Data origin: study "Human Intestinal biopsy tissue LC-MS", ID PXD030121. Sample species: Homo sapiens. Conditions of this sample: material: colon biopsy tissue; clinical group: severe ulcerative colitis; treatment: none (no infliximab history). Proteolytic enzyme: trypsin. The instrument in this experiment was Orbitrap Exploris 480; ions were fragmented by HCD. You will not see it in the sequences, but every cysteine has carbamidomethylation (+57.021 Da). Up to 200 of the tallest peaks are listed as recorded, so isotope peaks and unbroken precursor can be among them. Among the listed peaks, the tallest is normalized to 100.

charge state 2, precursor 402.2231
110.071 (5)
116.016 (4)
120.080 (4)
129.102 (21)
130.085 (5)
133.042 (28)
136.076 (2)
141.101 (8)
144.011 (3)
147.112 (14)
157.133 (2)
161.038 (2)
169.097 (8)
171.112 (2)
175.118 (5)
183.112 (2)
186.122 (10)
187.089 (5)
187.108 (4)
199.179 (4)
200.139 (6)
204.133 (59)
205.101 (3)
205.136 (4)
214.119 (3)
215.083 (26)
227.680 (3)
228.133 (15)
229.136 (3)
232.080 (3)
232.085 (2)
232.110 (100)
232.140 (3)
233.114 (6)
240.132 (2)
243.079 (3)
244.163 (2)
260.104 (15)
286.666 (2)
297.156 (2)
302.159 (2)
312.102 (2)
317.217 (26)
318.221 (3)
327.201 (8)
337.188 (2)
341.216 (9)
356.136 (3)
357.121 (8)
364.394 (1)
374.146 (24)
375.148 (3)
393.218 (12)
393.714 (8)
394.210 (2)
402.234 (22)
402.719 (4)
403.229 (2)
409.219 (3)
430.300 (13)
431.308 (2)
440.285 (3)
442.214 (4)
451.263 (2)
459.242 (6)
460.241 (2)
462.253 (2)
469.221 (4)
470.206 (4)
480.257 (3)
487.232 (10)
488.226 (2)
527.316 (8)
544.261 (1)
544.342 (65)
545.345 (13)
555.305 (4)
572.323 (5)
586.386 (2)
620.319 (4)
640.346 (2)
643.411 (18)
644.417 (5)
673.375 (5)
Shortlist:
1) CVNLIGK (99%)
Error: -6.8 ppm | Share of listed intensity explained: 74% | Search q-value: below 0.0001 | Organism: Homo sapiens | Neutral mass: 802.432 Da
Assigned peaks: a2 at 232.110, y5 at 544.342, y2 at 204.133, a1 at 133.042, y3 at 317.217, b3 at 374.146, y1-H2O at 129.102, y6 at 643.411, b2 at 260.104, internal-NL at 228.133, y1 at 147.112, y5 iso1 at 545.345, y4 at 430.300, parent-H2O^2 at 393.218, b4 at 487.232, y2-H2O at 186.122, internal-NLI at 341.216, parent-NH3^2 at 393.714, b3-NH3 at 357.121, internal-VNL at 327.201, y5-NH3 at 527.316, internal-NL-CO at 200.139, a2 iso1 at 233.114, y1-NH3 at 130.085, y6 iso1 at 644.417, b4-NH3 at 470.206, y2 iso1 at 205.136, b4-H2O at 469.221, y2-NH3 at 187.108, y3 iso1 at 318.221, b3 iso1 at 375.148, b3-H2O at 356.136, internal-VN at 214.119, internal-VNLI at 440.285, internal-NL iso1 at 229.136, internal-IG at 171.112